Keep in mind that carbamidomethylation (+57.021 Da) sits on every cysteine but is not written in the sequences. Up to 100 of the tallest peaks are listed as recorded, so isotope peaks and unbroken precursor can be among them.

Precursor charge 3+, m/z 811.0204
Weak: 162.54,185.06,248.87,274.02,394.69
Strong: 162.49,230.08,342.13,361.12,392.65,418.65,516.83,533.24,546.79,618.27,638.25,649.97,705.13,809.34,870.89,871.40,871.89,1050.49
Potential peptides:
1. DNMPEDLYGASSTLQFECPEK	good
Mods: only the fixed ones | Elemental formula: C103H155N25O39S2 | Precursor error: +1.6 ppm | Intensity explained: 35% | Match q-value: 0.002 | From protein: LOW QUALITY PROTEIN: microtubule-associated protein 1A-like (LOC113106275, A0A6P6PRR7) | Position in protein: 2006-2026 | Measured neutral mass: 2430.039 Da | Order not fixed by the main ion series: D1-N2, P4-T13, L14-E17, C18-K21
Peak assignments: [(230.08, "b(2)"), (1050.49, "y(8)"), (533.24, "y(4)"), (361.12, "b(3)"), (342.13, "internal PED")]

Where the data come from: The sample comes from Carassius carassius. Experimental condition: material: brain; extract: phosphopeptides (TiO2 enrichment). Digestion of the proteins employed trypsin. Instrument of acquisition: Q Exactive.